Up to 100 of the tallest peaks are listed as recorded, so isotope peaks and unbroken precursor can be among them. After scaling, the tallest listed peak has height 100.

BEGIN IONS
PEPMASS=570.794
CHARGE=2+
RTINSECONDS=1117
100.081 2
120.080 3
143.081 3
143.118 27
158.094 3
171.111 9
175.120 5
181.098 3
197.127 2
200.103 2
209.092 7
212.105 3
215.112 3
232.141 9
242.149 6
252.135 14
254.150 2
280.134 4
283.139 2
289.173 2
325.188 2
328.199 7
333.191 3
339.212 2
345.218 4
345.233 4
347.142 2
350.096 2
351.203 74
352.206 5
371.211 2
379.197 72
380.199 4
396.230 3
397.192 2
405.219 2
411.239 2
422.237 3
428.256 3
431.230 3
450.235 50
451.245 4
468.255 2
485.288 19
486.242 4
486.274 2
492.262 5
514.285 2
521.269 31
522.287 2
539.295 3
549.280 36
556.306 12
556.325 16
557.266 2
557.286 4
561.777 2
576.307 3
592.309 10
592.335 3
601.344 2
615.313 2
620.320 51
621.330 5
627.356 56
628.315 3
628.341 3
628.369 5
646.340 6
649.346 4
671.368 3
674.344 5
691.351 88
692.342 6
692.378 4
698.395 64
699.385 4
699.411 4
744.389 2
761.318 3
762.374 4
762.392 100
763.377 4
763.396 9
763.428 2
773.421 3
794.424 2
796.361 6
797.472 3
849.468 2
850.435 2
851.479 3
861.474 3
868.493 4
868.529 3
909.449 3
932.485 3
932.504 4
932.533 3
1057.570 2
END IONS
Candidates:
- AHGIAAAC[Carbamidomethyl]TLR (confidence 0.85)
- none of these (confidence 0.15)
Modifications: carbamidomethylation on C8
Cleavages seen: 6 of 10
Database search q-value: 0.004
Neutral mass: 1139.573 Da
Peptide ends: one end was not made by the enzyme
Order not fixed by the main ion series: A1-H2, G3-I4, C8-L10
Labelled peaks:
int(AA): 143.08
int(GI-CO): 143.12
y1-NH3: 158.09
int(GI): 171.11
y1: 175.12
int(GIA): 242.15
b6-H2O++: 252.14
b4: 379.20
b4 isotope: 380.20
b5: 450.24
b5 isotope: 451.25
b6: 521.27
y4: 549.28
p-H2O++: 561.78
b7: 592.31
y5: 620.32
y5 isotope: 621.33
y6-NH3: 674.34
y6: 691.35
y7-H2O: 744.39
y7: 762.39
y7 isotope: 763.40
y9: 932.50

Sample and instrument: Conditions of this sample: organism: Mycobacterium bovis BCG; medium: Sauton medium; extract: SDS-PAGE gel band, in-gel trypsin digest. The digesting enzyme was trypsin. The instrument was TripleTOF 5600.